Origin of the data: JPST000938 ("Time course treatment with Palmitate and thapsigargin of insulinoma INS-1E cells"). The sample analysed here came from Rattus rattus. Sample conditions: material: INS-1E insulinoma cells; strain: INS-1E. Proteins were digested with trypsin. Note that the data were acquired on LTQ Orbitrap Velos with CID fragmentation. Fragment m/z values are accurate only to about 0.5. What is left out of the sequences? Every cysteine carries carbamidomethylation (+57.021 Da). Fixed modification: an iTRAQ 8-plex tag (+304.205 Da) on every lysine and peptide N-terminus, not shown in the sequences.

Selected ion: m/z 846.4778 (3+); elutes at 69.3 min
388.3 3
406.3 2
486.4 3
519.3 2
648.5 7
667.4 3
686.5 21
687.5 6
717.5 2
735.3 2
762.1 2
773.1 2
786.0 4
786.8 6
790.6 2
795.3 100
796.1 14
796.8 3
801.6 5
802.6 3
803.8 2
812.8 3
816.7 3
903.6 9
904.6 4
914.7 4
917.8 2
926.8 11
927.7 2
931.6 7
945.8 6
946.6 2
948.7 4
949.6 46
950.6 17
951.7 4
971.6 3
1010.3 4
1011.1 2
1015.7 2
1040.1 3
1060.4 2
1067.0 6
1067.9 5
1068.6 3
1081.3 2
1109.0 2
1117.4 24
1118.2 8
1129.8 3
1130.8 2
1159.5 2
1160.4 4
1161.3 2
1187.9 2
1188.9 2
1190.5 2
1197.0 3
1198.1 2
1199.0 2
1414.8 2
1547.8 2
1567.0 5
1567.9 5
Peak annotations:
686.5 y6
801.6 y7 +D
914.7 y8 +I
1015.7 y9 +T
1129.8 y10 +N
1567.0 y15
945.8 y18++ +SVD(+21.98)
1010.3 y19++ +E
406.3 b1 +T
648.5 b3 +LE
971.6 b6 +SVD(+21.98)
1068.6 b7 +P
762.1 b12++
926.8 b15++ +TID
687.5 y6 iso1
802.6 y7 iso1
1130.8 y10 iso1
1567.9 y15 iso1
Shortlist:
#1 TLESVDPLGGLNTIDILTAIR, carrying a sodium ion in place of a proton (+21.982 Da) at an undetermined site - low, 40%
Measured neutral mass: 2536.412 Da